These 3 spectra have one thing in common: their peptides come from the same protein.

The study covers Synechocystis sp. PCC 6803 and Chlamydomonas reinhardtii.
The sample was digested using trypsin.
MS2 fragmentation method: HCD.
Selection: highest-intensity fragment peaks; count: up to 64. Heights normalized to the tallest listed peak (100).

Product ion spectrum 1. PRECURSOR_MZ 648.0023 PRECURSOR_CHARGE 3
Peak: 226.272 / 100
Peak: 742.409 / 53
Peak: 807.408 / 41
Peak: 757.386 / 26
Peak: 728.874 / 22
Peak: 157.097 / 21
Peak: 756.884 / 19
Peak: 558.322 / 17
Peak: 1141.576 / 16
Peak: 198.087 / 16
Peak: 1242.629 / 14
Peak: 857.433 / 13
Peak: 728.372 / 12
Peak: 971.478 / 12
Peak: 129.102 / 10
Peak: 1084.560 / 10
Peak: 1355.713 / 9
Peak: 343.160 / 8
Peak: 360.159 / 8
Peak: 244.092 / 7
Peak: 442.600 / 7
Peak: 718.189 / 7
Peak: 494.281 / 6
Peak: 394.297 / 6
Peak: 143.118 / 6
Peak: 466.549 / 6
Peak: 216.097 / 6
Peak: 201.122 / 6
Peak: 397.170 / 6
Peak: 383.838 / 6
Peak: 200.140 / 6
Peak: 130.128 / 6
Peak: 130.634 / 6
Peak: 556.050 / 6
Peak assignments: a2+ (129.102), b2+ (157.097), a3+ (200.140), int GAD (244.092), b4+ (343.160), int DLM (360.159), int DPSP (397.170), y5+ (558.322), y7+ (742.409), y8+ (857.433), y9+ (971.478), y10+ (1084.560), y11+ (1141.576), y12+ (1242.629), y13+ (1355.713)
Putative peptide: VGADLMLTGLNDPSPDAKK (99%)

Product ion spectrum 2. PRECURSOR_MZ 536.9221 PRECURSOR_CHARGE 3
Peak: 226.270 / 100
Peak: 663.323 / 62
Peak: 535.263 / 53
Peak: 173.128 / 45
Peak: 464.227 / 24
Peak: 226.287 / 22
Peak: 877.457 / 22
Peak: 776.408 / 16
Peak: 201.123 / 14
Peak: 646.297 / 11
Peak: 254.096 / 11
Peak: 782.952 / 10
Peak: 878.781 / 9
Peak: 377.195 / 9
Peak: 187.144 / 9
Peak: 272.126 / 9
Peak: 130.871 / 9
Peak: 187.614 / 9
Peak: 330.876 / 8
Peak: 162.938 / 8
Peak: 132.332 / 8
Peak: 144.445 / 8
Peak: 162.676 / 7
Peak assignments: a2+ (173.128), b2+ (201.123), y3+ (377.195), y4+ (464.227), y5+ (535.263), y6-NH3+ (646.297), y6+ (663.323), y7+ (776.408), y8+ (877.457)
Putative peptide: SLTDDAETLQASMAR (99%)

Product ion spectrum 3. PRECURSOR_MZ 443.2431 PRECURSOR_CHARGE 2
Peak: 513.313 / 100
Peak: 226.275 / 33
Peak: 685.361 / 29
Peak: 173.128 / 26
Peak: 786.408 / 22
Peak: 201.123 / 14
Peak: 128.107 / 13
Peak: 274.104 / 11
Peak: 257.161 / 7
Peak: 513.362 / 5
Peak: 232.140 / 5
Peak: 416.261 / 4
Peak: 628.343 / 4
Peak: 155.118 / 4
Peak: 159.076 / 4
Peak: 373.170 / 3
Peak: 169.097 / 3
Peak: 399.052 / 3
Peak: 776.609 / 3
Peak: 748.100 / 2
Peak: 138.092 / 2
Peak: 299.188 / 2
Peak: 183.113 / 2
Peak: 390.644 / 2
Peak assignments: int TG (159.076), int PA (169.097), a2+ (173.128), b2-H2O+ (183.113), b2+ (201.123), y2+ (232.140), y5++ (257.161), int TGD (274.104), b4+ (373.170), y4+ (416.261), y5+ (513.313), y6+ (628.343), y7+ (685.361), y8+ (786.408)
Putative peptide: VTGDPAIGR (99%)

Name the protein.
Eukaryotic translation initiation factor 3 subunit F (CHLRE_16g654500v5, A0A2K3CT30, Chlamydomonas reinhardtii).

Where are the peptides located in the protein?
VGADLMLTGLNDPSPDAKK (169-187), SLTDDAETLQASMAR (193-207), VTGDPAIGR (227-235).

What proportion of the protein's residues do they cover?
15% of the sequence (43 out of 291 residues).